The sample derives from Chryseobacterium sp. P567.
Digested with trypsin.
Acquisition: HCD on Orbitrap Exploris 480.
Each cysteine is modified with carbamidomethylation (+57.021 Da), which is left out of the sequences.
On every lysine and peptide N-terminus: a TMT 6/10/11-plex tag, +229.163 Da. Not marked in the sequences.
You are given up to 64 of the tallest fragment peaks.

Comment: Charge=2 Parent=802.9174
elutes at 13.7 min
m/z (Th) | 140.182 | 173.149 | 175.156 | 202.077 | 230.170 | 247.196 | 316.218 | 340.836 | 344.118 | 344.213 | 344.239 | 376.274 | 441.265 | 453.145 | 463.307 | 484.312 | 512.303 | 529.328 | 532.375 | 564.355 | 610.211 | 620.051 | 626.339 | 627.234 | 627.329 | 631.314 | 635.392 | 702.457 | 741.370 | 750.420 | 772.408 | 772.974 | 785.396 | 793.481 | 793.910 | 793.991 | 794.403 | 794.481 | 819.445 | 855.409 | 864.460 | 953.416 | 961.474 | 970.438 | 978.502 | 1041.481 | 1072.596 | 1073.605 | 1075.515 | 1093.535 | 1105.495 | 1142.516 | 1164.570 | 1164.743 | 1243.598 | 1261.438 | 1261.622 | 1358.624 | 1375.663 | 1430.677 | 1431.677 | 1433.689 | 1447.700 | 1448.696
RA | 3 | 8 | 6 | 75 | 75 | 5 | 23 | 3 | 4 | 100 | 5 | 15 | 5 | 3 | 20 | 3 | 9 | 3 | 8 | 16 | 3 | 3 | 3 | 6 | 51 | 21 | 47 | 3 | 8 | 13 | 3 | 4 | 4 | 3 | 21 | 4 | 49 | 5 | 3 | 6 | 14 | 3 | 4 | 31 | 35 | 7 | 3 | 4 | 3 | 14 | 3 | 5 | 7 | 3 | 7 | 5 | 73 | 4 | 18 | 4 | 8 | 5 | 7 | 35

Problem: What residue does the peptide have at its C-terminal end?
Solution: Lysine, written K.

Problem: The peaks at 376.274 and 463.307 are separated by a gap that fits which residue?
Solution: The interval measures 87.033 and matches serine (S), residue mass 87.032.

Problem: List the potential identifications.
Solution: NPAN(deam)NNDATSK
Estimated probability: 0.99
Could also be: none close

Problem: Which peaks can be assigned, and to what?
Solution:
376.274: y1
463.307: y2
564.355: y3
635.392: y4
750.420: y5
864.460: y6
978.502: y7
1093.535: y8
1164.570: y9
1261.622: y10
631.314: y10^2+
344.213: b1
441.265: b2
512.303: b3
627.329: b4
741.370: b5
855.409: b6
970.438: b7
1041.481: b8
1142.516: b9
961.474: y7-NH3
1075.515: y8-H2O
1243.598: y10-H2O
953.416: b7-NH3
316.218: a1
484.312: a3
793.910: p-H2O^2+
794.403: p-NH3^2+
344.118: internal N(deam)NN
627.234: internal PAN(deam)NND
230.170: tag ion

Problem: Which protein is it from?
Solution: T9SS type A sorting domain-containing protein (EU348_15750, A0A411DQD8, Chryseobacterium indologenes), residues 324 to 334.

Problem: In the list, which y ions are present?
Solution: y1, y2, y3, y4, y5, y6, y7, y8, y9 and y10.

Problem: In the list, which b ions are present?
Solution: b1, b2, b3, b4, b5, b6, b7, b8 and b9.